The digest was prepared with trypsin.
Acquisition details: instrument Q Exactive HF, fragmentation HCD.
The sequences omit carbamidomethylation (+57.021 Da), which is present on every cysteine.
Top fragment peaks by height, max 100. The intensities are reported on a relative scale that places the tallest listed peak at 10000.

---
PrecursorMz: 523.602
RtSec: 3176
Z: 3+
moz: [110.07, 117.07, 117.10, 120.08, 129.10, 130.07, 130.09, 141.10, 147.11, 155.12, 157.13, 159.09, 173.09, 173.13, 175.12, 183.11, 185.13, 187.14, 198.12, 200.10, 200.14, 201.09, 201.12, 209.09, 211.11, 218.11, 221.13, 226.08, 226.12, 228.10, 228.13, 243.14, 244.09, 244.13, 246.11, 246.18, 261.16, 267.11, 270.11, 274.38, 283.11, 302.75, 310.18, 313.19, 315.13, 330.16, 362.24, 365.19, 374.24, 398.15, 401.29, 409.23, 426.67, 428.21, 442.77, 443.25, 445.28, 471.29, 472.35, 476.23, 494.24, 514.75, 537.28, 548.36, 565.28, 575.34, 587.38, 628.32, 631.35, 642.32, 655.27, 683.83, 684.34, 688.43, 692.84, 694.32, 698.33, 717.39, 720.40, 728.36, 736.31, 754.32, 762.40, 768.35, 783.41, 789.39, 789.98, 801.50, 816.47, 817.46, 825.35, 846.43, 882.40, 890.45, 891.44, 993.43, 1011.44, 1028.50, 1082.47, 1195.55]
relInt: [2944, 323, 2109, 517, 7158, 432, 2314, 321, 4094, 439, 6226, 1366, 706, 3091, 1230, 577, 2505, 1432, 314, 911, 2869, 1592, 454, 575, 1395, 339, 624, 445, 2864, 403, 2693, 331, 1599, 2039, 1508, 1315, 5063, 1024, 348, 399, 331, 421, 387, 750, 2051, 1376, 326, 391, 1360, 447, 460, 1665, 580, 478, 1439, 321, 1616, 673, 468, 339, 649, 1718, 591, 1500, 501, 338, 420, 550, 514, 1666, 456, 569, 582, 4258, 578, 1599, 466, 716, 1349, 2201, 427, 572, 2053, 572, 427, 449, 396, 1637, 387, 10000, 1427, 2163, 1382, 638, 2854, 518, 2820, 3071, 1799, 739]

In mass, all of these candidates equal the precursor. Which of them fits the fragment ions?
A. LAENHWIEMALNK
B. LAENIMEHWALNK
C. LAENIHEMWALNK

C
Ion types: b and y; matched: 11 for A, 13 for B and 15 for C.

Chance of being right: 0.99
Peak labels:
immonium H	110.07
y1-H2O	129.10
y1-NH3	130.09
y1	147.11
a2	157.13
immonium W	159.09
b2	185.13
y2-H2O	243.14
y2-NH3	244.13
y2	261.16
internal-AEN	315.13
internal-NIH	365.19
y3	374.24
internal-HEM	398.15
b4	428.21
y4	445.28
internal-ENIH	494.24
y8++	514.75
y10++	628.32
y5	631.35
y11-H2O++	683.83
y11-H2O++ 13C	684.34
y11++	692.84
y12++	728.36
y6	762.40
b7-H2O	789.39
y7	891.44
y8	1028.50
b10	1195.55